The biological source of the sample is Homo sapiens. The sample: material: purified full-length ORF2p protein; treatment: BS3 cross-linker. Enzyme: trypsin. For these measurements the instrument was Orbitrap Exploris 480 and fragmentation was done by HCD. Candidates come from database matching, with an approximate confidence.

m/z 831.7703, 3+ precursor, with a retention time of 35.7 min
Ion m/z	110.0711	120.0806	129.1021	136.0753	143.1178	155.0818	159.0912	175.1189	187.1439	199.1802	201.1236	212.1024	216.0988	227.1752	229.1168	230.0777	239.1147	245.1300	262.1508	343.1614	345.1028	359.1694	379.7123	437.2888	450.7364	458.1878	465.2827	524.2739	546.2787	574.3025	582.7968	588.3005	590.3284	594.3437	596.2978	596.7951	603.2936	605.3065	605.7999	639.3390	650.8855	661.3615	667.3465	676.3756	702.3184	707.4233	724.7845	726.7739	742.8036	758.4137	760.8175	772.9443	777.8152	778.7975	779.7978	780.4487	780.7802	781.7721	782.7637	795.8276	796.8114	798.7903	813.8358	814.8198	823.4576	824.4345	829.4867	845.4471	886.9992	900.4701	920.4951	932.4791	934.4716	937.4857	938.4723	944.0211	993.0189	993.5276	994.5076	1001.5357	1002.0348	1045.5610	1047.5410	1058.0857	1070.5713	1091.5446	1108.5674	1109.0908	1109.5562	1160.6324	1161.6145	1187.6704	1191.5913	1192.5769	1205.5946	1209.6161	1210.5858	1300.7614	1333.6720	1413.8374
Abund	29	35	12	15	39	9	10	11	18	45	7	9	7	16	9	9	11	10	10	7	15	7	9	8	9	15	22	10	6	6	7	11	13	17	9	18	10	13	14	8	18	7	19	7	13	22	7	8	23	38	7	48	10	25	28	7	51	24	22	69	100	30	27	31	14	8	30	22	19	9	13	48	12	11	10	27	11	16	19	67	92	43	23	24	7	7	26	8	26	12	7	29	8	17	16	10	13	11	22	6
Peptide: LIHHDQVGFIPGMQGWFNIRK, 0.90
Calculated mass: 2492.2899 Da
Error: -0.3 ppm
Intensity explained: 13%
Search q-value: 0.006
From protein: LINE-1 retrotransposable element ORF2 protein (O00370)
Protein positions: 558-578
Observed mass: 2492.289 Da
Order taken from the database: H3-G8, P11-K21
Peak labels:
199.1802,a2
120.0806,immonium F
110.0711,immonium H
1047.5410,b9
1333.6720,y11
667.3465,y11++
227.1752,b2
129.1021,y1-H2O
1160.6324,b10
524.2739,b9++
159.0912,immonium W
450.7364,b8++
900.4701,b8